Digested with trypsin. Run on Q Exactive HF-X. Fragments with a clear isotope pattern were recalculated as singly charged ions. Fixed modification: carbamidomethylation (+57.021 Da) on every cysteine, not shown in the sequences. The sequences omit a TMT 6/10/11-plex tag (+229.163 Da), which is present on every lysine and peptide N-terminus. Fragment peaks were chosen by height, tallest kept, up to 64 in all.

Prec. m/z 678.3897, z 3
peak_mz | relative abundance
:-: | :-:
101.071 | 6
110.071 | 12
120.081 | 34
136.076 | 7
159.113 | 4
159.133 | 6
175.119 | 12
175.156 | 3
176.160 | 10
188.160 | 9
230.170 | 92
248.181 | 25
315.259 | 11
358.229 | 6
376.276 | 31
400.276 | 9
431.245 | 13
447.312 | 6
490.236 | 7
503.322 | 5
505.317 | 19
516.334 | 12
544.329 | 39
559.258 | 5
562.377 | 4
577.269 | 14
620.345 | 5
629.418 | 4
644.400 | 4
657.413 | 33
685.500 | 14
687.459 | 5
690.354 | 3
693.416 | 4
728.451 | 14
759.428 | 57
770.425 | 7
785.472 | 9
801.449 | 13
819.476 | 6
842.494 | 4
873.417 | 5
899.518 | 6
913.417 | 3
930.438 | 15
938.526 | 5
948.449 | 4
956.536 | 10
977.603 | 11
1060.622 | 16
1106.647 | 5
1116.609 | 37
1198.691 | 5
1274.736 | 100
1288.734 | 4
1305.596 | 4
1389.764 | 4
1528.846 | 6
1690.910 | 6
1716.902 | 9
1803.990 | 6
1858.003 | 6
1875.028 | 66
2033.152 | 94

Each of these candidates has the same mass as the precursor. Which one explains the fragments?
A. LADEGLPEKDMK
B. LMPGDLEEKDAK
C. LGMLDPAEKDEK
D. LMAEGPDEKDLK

C, that is, LGMLDPAEKDEK.

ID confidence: very strong
Interpreted peaks:
230.170 cleaved tag
315.259 a1
376.276 y1
400.276 b2
503.322 a3
505.317 y2
620.345 y3
644.400 b4
759.428 b5
770.425 internal PAEKD
977.603 y4
1106.647 y5
1274.736 y7
1389.764 y8
1528.846 b10
1690.910 y11
2033.152 p